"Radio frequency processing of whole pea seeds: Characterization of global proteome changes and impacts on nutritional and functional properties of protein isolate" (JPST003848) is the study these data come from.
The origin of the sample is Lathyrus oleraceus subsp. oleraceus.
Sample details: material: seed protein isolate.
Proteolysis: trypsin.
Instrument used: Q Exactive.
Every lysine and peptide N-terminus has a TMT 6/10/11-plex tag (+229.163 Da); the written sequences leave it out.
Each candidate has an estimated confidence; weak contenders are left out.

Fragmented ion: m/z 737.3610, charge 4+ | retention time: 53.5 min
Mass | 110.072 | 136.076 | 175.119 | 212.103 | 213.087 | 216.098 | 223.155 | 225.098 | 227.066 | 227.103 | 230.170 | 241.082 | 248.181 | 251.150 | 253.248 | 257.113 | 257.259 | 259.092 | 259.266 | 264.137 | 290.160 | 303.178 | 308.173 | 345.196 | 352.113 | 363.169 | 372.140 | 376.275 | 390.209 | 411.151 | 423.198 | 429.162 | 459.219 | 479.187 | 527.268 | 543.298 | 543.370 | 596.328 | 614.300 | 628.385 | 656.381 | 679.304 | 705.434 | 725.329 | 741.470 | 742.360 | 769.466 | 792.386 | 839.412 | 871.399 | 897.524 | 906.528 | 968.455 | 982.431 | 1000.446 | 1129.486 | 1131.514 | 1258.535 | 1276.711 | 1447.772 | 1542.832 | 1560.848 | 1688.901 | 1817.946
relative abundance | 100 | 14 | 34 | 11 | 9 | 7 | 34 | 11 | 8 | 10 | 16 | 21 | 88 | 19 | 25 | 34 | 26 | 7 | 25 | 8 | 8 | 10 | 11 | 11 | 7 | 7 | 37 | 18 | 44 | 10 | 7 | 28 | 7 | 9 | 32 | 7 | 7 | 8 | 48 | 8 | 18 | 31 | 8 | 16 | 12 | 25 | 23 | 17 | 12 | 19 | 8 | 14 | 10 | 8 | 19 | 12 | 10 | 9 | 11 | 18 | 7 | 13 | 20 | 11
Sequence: VEDGLHIIS[Formyl]PELQEEEEQSHSQR
Est. probability: 0.75
Observed mass: 2945.415 Da
Fragment assignments:
- 110.072: H immonium
- 175.119: y1
- 230.170: cleaved tag
- 264.137: y4²⁺
- 303.178: y2
- 308.173: internal GLH
- 363.169: y6-NH3²⁺
- 390.209: y3
- 423.198: internal DGLH
- 527.268: y4
- 614.300: y5
- 725.329: y6-NH3
- 742.360: y6
- 871.399: y7
- 982.431: y8-H2O
- 1000.446: y8
- 1129.486: y9
- 1258.535: y10
- 1447.772: b11
- 1542.832: b12-H2O
- 1560.848: b12
- 1688.901: b13
- 1817.946: b14